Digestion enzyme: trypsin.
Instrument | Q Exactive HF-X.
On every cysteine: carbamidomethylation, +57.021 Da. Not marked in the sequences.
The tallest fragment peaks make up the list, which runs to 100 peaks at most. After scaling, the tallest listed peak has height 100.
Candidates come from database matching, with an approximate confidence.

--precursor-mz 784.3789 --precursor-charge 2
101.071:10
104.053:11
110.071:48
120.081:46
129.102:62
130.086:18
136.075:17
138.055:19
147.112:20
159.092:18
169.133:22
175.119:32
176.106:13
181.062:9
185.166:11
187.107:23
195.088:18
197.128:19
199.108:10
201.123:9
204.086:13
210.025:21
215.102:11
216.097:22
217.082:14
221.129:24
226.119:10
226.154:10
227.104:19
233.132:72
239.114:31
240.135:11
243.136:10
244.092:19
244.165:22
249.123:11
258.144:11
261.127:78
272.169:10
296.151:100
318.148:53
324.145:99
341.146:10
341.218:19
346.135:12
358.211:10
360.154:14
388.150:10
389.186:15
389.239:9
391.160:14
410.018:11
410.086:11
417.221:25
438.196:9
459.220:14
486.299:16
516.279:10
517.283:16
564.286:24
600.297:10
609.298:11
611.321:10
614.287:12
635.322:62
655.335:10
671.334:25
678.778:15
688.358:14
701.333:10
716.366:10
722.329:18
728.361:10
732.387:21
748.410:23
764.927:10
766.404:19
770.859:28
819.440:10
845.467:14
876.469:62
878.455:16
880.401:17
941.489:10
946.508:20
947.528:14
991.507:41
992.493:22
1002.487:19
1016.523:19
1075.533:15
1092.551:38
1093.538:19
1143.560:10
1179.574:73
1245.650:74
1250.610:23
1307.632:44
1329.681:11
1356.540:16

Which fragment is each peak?
y1+ +R 175.119 | y4+ +GNA 417.221 | y5+ +F 564.286 | y6+ +A 635.322 | y7+ +L 748.410 | y8+ +A 819.440 | y9+ +G 876.469 | y10+ +D 991.507 | y11+ +T 1092.551 | y12+ +S 1179.574 | y13+ +A 1250.610 | y14+ +G 1307.632 | b2+ +M[+15.9949]L 261.127 | b3+ +G 318.148 | b4+ +A 389.186 | b2-CH4SO+ 197.128 | a2+ 233.132 | internal-GAS 216.097 | internal-DGA 244.092 | Imm-M 104.053 | Imm-F 120.081

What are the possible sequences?
#1 M[+15.9949]LGASTDGALAFGNAR (prob. 0.99)

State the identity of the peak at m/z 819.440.
m/z 819.440 is y8+: the last 8 residues (ALAFGNAR), charge 1+.

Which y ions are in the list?
y1, y4, y5, y6, y7, y8, y9, y10, y11, y12, y13 and y14.